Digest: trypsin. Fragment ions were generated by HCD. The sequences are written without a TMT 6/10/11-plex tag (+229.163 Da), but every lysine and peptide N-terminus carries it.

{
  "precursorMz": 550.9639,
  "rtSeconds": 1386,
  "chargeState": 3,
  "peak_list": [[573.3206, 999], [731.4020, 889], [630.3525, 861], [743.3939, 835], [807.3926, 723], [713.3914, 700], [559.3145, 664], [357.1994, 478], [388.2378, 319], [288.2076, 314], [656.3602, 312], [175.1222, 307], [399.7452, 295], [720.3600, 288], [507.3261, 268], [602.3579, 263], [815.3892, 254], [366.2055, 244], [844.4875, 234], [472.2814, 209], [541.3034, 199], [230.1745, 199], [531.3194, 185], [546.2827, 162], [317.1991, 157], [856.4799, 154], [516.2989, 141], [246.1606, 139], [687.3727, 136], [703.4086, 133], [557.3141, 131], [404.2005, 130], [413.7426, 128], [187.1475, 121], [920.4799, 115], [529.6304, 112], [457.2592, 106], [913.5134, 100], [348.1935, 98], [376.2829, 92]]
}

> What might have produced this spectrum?
AGGGSATLSM[Oxidation]GQAAAR (good, 90%)

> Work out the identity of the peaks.
mz,ion
573.3206,y6
731.4020,b7
630.3525,b6
743.3939,y8-CH4SO
807.3926,y8
713.3914,b7-H2O
559.3145,b5
388.2378,y4
656.3602,y7-CH4SO
175.1222,y1
720.3600,y7
602.3579,a6
844.4875,b8
472.2814,b4
541.3034,b5-H2O
230.1745,whole tag
531.3194,a5
317.1991,y3
856.4799,y9-CH4SO
516.2989,y5
246.1606,y2
703.4086,a7
404.2005,y8++
920.4799,y9
529.6304,prec-CH4SO+++
913.5134,b9-H2O

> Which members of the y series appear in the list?
y1, y2, y3, y4, y5, y6, y7, y8 and y9.

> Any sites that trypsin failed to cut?
It has none.